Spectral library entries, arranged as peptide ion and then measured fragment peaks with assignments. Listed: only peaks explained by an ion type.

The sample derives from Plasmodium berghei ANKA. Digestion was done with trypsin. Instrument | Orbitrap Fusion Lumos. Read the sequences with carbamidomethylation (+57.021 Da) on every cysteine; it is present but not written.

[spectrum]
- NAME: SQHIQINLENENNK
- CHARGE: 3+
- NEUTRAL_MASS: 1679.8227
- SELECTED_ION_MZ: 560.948
MZ  Abundance  annotation
353.159  543  b_3
375.200  335  y_3
466.242  402  b_4
594.301  999  b_5
618.285  960  y_5
707.383  344  b_6
729.315  372  y_6-H2O
747.331  709  y_6
821.430  633  b_7
Assignment confidence: secure, 99%

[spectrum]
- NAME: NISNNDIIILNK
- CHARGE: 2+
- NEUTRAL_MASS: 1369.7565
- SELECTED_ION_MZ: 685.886
MZ  Abundance  annotation
129.103  62  y_1-H2O
147.113  63  y_1
200.140  999  a_2
228.135  300  b_2
244.130  80  y_2-NH3
261.157  193  y_2
374.241  187  y_3
431.154  75  int(SNND)
487.327  206  y_4
600.412  120  y_5
1056.609  100  y_9
1143.638  436  y_10
Assignment confidence: secure, 99%

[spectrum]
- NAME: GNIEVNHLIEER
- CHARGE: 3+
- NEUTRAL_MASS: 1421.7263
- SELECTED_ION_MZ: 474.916
MZ  Abundance  annotation
155.045  309  b_2-NH3
172.072  998  b_2
175.119  468  y_1
215.140  227  int(IE-CO)
243.134  114  int(IE)
251.151  108  int(HL)
252.110  256  int(NH)
304.163  367  y_2
351.180  197  int(VNH)
398.720  452  y_6++
433.206  239  y_3
447.230  197  y_7-NH3++
455.742  418  y_7++
496.764  292  y_8-NH3++
505.277  343  y_8++
505.778  375  y_8++ 13C
546.290  897  y_4
560.792  607  y_9-H2O++
569.798  399  y_9++
626.340  170  y_10++
659.374  999  y_5
796.435  347  y_6
910.476  272  y_7
Assignment confidence: secure, 99%

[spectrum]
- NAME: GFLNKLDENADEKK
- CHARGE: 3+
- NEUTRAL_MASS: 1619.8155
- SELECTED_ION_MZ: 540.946
MZ  Abundance  annotation
147.113  164  y_1
177.103  999  a_2
205.098  200  b_2
404.252  160  y_3
652.329  161  y_11++
708.870  212  y_12++
833.400  162  y_7
948.430  132  y_8
1061.510  282  y_9
Assignment confidence: secure, 99%